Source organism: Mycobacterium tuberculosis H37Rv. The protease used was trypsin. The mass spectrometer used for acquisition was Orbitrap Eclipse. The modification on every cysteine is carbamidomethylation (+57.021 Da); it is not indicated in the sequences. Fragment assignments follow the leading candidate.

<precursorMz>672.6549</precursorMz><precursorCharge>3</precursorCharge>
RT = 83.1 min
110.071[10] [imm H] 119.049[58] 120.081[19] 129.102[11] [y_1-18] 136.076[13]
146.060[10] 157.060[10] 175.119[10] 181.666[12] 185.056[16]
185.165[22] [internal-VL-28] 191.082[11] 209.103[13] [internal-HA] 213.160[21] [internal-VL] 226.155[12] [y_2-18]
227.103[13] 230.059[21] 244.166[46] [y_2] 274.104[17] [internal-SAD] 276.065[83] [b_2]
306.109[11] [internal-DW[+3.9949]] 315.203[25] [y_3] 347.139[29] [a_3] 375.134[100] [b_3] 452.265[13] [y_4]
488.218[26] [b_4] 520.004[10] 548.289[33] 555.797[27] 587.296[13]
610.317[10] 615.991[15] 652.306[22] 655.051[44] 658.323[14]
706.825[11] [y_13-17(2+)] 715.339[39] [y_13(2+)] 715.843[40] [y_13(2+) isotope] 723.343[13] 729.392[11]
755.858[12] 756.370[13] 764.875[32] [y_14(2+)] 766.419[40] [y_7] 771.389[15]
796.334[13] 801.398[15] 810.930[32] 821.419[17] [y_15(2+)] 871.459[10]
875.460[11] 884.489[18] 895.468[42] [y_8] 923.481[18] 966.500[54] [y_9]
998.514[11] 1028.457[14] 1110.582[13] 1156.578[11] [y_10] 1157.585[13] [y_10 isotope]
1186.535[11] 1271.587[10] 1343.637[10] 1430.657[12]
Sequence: CDVLVSADW[+3.9949]AESNLHAPK
Chance of being right: 0.90
Modifications: oxidation to kynurenine on W9 | Theoretical neutral mass: 2014.9418 Da | Mass error: +0.5 ppm | Matched intensity: 53% | Bonds covered: 11 of 17 | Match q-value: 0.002 | Source protein: Putative thiosulfate sulfurtransferase (cysA1, P9WHF9) | Taxon: Mycobacterium tuberculosis | Measured neutral mass: 2014.943 Da